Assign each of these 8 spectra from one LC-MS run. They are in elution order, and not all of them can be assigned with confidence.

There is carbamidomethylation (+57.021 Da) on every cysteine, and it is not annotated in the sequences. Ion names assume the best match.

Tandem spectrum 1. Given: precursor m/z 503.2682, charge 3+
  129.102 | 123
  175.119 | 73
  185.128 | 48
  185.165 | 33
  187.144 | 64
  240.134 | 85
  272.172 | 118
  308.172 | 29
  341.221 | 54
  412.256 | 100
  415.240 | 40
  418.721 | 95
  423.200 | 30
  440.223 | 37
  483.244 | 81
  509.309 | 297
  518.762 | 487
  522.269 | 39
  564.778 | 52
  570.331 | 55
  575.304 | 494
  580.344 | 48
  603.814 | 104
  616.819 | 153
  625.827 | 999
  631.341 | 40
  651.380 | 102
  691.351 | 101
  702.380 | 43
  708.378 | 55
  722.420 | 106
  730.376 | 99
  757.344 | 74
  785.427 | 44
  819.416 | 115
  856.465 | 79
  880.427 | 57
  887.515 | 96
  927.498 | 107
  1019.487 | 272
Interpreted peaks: none
First choice: none found

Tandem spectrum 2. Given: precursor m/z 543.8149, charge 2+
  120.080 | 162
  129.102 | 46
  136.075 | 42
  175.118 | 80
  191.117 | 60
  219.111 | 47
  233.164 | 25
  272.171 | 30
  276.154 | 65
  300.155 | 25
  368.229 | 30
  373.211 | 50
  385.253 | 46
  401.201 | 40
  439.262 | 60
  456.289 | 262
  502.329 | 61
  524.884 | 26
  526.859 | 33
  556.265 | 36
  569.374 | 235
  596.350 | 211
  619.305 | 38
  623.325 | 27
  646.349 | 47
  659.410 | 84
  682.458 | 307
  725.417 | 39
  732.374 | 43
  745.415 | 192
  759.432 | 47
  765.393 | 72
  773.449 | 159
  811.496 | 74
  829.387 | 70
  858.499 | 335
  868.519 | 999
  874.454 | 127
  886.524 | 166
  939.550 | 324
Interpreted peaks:
y1 175.12
y5 646.35
y6 759.43
y7 858.50
First choice: DLVLKLDDR
Confidence in the match: fairly high
Also possible: n/a

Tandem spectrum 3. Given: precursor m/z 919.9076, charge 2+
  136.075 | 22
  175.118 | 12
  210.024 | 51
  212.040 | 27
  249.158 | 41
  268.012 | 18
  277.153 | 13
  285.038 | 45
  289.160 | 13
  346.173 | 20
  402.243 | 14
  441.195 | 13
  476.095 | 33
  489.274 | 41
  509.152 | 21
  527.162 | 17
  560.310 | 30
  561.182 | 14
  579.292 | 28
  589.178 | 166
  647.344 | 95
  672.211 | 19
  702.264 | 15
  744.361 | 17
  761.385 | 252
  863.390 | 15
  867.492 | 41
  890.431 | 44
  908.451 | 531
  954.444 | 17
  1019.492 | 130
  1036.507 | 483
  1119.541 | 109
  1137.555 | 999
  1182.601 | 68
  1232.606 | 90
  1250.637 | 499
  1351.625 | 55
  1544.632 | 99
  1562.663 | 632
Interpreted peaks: none
First choice: unknown

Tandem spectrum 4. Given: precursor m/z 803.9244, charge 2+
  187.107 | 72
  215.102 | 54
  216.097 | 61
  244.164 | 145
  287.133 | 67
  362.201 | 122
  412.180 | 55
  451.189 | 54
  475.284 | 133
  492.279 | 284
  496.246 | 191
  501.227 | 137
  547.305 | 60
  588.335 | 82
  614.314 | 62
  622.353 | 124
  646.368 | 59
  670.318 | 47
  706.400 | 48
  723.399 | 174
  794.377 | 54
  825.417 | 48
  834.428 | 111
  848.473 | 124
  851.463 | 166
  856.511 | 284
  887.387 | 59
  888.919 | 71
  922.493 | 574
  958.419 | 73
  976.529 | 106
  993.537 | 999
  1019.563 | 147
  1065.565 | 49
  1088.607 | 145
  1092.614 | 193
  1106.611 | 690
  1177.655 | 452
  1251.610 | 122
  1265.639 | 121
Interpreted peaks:
y3 362.20
y9 993.54
y10 1092.61
b2 215.10
b7 614.31
a2 187.11
First choice: VDGTAAVSRTSISNTK
Confidence in the match: very low
Also possible: n/a

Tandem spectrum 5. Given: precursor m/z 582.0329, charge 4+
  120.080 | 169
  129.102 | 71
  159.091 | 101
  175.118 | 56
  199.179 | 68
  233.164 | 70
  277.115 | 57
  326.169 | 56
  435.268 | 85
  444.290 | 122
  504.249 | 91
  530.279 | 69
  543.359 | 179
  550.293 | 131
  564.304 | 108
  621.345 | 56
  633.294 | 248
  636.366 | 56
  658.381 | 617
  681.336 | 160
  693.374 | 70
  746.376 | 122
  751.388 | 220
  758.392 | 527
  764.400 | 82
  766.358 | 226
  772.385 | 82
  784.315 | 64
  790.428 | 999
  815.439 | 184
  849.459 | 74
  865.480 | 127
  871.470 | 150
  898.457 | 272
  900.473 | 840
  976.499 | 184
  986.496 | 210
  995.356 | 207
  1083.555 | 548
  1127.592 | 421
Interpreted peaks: none
First choice: none found

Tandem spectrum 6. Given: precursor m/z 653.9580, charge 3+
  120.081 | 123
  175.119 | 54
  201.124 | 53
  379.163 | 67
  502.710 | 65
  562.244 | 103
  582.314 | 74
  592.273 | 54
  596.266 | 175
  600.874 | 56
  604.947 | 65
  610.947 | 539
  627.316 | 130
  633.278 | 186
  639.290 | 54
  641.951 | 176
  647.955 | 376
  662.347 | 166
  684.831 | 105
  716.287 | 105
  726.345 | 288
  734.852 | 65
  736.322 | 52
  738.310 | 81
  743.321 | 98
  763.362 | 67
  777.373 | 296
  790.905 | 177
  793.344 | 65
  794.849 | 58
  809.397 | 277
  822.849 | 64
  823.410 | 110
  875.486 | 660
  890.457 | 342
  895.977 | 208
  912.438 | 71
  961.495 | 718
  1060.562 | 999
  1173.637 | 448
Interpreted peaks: none
First choice: none found

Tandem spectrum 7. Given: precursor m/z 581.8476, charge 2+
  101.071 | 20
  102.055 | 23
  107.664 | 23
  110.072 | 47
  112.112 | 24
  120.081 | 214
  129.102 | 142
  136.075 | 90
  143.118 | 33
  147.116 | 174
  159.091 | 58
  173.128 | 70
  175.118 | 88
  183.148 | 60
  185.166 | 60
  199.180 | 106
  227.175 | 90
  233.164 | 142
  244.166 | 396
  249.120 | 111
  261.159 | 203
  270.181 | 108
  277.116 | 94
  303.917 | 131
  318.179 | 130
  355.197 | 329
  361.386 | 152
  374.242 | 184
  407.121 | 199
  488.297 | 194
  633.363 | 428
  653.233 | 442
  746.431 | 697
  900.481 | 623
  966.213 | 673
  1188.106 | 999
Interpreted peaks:
y1 147.12
y2 244.17
y5 633.36
y6 746.43
b3 270.18
y3-H2O 355.20
a2 129.10
int. GLF 318.18
int. LFL 374.24
imm. E 102.06
imm. F 120.08
First choice: VGLFLLFEPK
Confidence in the match: low
Also possible: n/a

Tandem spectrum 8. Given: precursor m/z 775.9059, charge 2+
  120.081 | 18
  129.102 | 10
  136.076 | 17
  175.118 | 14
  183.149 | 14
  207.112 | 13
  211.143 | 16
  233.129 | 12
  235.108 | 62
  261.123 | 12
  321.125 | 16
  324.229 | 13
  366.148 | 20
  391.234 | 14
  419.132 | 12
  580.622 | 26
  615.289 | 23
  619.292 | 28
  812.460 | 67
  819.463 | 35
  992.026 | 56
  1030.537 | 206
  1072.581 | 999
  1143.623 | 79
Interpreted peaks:
y1 175.12
y6 812.46
y8 1072.58
b2 235.11
b3 366.15
a2 207.11
int. LP-CO 183.15
int. LP 211.14
int. PY-CO 233.13
int. PY 261.12
imm. F 120.08
imm. Y 136.08
First choice: YAMLPYLYTLFR
Confidence in the match: medium
Also possible: n/a

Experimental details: The sample analysed here came from Polytomella sp. SAG 198.80. The study asks which metabolic pathways let the non-photosynthetic green alga Polytomella sp. assimilate butyrate, a volatile fatty acid found in dark fermentation effluents. Cells were grown on acetate or butyrate at 1 gC/L, sampled in exponential phase and compared by label-free quantitative proteomics, with three biological replicates per carbon source. Conditions of this sample: strain: SAG 198.80; material: cells; medium: HAP medium with acetate (1 gC/L); time: exponential growth phase. Proteolysis was carried out with trypsin. Instrument for these spectra: Q Exactive HF.